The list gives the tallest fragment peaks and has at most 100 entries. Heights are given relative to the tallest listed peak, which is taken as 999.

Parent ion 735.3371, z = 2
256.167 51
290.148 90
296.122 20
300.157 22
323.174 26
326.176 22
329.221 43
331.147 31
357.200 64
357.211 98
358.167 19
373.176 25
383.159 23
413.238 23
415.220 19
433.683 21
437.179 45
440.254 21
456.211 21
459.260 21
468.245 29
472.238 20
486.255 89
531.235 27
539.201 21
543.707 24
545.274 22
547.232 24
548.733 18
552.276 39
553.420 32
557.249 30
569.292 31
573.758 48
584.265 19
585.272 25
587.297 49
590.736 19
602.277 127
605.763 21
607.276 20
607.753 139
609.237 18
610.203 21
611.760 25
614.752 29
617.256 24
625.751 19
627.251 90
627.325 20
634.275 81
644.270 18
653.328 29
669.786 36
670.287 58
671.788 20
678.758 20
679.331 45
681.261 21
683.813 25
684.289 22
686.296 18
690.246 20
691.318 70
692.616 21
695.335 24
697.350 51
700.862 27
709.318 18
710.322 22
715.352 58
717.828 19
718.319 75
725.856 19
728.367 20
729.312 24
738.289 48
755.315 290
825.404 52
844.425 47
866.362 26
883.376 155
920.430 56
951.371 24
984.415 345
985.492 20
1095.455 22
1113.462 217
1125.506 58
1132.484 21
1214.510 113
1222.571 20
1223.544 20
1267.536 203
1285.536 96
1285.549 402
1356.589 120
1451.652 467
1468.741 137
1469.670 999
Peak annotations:
290.148  y2 +DR
437.179  y3 +M(ox)
627.251  y4 +W(kyn)
755.315  y5 +Q
883.376  y6 +Q
984.415  y7 +T
1113.462  y8 +E
1214.510  y9 +T
607.753  y9++
1285.549  y10 +A
1356.589  y11 +A
256.167  b3 +LAA
357.211  b4 +T
486.255  b5 +E
587.297  b6 +T
715.352  b7 +Q
609.237  y4-H2O
691.318  y5-CH4SO
738.289  y5-NH3
866.362  y6-NH3
433.683  y6-NH3++
1095.455  y8-H2O
1267.536  y10-H2O
634.275  y10-H2O++
669.786  y11-H2O++
670.287  y11-NH3++
468.245  b5-H2O
569.292  b6-H2O
697.350  b7-H2O
825.404  b8-H2O
329.221  a4
1469.670  parent
Proposed peptides: {"LAATETQQW(kyn)M(ox)DR": 0.90}
Modified residues: oxidation to kynurenine on W9 and oxidation on M10
Theoretical neutral mass: 1468.6616 Da
Matched intensity: 62%
Source protein: Pilus assembly protein CpaD (cpaD, A0A0H3CB87)
Location: 34-45
Species: Caulobacter vibrioides
Observed mass: 1468.660 Da
Residues whose order the peaks leave open: D11-R12

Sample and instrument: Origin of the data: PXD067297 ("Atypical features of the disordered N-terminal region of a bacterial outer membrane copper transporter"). Origin (species): Caulobacter vibrioides NA1000. Conditions of this sample: strain: NA1000; medium: PYE. Cleavage enzyme: trypsin. Which instrument? timsTOF Pro.